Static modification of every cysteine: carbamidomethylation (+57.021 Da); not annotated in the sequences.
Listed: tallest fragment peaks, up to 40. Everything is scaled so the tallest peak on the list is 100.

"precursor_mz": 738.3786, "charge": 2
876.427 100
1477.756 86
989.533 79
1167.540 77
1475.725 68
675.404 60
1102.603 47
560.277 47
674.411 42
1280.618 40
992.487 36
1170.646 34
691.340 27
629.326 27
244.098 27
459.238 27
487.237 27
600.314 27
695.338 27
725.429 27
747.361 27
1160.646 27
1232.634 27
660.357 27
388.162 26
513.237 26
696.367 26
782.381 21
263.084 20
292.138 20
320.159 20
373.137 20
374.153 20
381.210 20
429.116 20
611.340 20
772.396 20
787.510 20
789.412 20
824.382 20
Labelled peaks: y9 (876.427), y10 +I (989.533), y11 +I (1102.603), b4 (374.153), b5 +I (487.237), b6 +I (600.314), y6-H2O (560.277), a5 (459.238), GCGI internal (388.162)
Interpretation: VGCGIIGLQSSADAK - 60%
Observed mass: 1474.743 Da

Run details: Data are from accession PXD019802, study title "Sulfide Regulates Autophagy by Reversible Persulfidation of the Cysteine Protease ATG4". The biological source of the sample is Arabidopsis thaliana. Leaf proteins were tag-switch labelled and persulfidated proteins enriched on streptavidin beads, TCA/acetone precipitated and trypsin digested. Analysis by nano-LC-MS/MS on a TripleTOF 5600, with DDA for the spectral library and SWATH-DIA for quantitation. enzyme=trypsin. The peptides were measured on TripleTOF 5600.